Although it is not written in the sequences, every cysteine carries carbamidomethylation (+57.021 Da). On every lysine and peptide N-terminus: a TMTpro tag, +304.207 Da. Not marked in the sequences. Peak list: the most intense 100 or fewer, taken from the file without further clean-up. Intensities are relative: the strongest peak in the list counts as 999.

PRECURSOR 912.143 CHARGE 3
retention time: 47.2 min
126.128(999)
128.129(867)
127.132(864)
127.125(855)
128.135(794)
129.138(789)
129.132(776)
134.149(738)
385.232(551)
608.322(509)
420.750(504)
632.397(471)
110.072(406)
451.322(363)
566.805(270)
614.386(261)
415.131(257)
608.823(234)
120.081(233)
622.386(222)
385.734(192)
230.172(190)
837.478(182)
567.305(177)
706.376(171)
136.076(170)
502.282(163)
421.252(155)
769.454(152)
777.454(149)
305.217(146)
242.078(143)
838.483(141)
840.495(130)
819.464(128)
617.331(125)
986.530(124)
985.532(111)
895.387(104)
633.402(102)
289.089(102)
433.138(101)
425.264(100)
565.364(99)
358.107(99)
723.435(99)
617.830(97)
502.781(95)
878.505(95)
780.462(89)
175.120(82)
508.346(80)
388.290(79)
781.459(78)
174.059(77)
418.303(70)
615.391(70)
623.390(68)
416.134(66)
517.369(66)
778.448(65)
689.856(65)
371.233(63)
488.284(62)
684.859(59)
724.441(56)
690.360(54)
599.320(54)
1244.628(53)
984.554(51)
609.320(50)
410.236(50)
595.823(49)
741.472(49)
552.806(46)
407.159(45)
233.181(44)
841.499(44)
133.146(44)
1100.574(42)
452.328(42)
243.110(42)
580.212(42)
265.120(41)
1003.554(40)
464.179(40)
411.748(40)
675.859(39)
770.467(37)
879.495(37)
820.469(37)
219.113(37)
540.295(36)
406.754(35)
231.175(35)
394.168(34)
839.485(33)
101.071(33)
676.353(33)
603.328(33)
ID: LVDHAYETYFANQTYYK (99%)
Modifications: only the fixed ones
Elemental formula: C116[13C]14H186N24[15N]4O36
Calculated mass: 2733.3936 Da
Matched intensity: 76%
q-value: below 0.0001
Observed mass: 2733.407 Da
Fragment matches: y1 +K (451.322), y2 +Y (614.386), y3 +Y (777.454), y4 +T (878.505), b1 +L (418.303), b2 +V (517.369), b3 +D (632.397), b4 +H (769.454), b4 2+ (385.232), b5 +A (840.495), b5 2+ (420.750), b6 +Y (1003.554), b6 2+ (502.282), b7 2+ +E (566.805), b8 2+ +T (617.331), b5-H2O 2+ (411.748), b8-H2O 2+ (608.322), b9-H2O 2+ (689.856), internal FA (219.113), internal NQ (243.110), internal TY (265.120), Imm-Q (101.071), Imm-H (110.072), Imm-F (120.081), Imm-Y (136.076), intact tag (305.217), tag reporter (126.128), tag reporter (127.125), tag reporter (127.132), tag reporter (128.129), tag reporter (128.135), tag reporter (129.132), tag reporter (129.138), tag reporter (133.146), tag reporter (134.149), b4 2+ iso1 (385.734), b5 2+ iso1 (421.252), y1 iso1 (452.328), b6 2+ iso1 (502.781), b7 2+ iso1 (567.305), b8-H2O 2+ iso1 (608.823), b8-H2O 2+ iso2 (609.320), y2 iso1 (615.391), b8 2+ iso1 (617.830), b3 iso1 (633.402), b9-H2O 2+ iso1 (690.360), b5 iso1 (841.499)

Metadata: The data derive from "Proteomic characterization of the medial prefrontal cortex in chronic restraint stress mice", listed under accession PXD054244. Sample from Mus musculus. Sample details: material: medial prefrontal cortex. Proteins were digested with trypsin. MS instrument: Orbitrap Fusion Lumos.